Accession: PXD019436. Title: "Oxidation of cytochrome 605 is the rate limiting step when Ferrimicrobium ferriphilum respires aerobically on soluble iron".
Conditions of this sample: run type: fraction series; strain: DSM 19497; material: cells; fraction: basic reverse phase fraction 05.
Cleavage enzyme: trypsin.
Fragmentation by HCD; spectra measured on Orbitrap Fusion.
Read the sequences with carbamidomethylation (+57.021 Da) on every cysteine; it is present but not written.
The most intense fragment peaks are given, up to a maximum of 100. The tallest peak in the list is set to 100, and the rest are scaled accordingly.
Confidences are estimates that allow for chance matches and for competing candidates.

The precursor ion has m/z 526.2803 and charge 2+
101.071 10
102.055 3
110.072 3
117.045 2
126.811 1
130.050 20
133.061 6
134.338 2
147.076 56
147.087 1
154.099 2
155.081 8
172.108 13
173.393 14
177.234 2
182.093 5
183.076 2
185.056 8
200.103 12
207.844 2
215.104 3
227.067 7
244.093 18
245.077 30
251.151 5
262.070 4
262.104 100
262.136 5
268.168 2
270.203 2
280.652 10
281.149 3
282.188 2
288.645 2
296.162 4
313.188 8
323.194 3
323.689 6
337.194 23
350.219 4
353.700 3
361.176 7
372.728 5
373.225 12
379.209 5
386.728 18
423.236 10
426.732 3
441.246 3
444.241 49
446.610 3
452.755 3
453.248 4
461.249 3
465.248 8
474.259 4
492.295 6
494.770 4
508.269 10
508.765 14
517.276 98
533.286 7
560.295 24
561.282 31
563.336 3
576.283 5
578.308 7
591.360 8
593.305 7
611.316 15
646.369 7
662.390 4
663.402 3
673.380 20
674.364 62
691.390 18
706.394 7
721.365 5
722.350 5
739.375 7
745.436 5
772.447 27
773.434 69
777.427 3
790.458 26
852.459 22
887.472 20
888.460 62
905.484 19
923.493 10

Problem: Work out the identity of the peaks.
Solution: 101.071 [a1+]; 110.072 [H immonium]; 130.050 [y1-NH3+]; 147.076 [y1+]; 172.108 [a2+]; 182.093 [b2-H2O+]; 183.076 [b2-NH3+]; 200.103 [b2+]; 215.104 [int. VD]; 244.093 [y2-H2O+]; 245.077 [y2-NH3+]; 251.151 [int. HL]; 262.104 [y2+]; 280.652 [b5-H2O++]; 296.162 [b3-NH3+]; 313.188 [b3+]; 337.194 [b6-H2O++]; 350.219 [int. HLV]; 361.176 [y3+]; 379.209 [int. LQH]; 386.728 [b7-H2O++]; 423.236 [b4-H2O+]; 426.732 [y7++]; 441.246 [b4+]; 444.241 [b8-H2O++]; 453.248 [b8++]; 465.248 [int. HLVD]; 474.259 [y4+]; 492.295 [int. LQHL]; 517.276 [precursor-H2O++]; 560.295 [b5-H2O+]; 561.282 [b5-NH3+]; 578.308 [b5+]; 593.305 [y5-H2O+]; 611.316 [y5+]; 673.380 [b6-H2O+]; 674.364 [b6-NH3+]; 691.390 [b6+]; 721.365 [y6-H2O+]; 722.350 [y6-NH3+]; 739.375 [y6+]; 772.447 [b7-H2O+]; 773.434 [b7-NH3+]; 790.458 [b7+]; 852.459 [y7+]; 887.472 [b8-H2O+]; 888.460 [b8-NH3+]; 905.484 [b8+]; 923.493 [y8+]

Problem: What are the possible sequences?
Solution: QALQHLVDQ (prob. 0.99)

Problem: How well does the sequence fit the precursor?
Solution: Calculated m/z: 526.2802; error: +0.2 ppm.

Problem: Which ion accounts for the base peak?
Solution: Ion: y2+. m/z: 262.104. Corresponds to the last 2 residues (DQ), charge 1+.

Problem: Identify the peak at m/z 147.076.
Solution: The ion at m/z 147.076 is y1+, corresponding to the last residue (Q), charge 1+.

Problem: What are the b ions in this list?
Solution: b2, b3, b4, b5, b6, b7 and b8.